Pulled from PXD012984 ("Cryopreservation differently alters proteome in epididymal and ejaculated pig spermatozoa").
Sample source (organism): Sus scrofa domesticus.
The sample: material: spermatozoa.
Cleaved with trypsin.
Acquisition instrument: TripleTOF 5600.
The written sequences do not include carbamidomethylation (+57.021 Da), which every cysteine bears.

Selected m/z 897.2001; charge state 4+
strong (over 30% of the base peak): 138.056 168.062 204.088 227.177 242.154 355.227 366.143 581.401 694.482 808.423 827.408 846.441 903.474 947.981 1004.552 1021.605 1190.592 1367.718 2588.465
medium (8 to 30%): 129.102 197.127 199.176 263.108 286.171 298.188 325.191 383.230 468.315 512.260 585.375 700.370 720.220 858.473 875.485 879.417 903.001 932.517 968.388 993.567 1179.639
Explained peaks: -
Top candidate: no reliable match
Observed mass: 3584.771 Da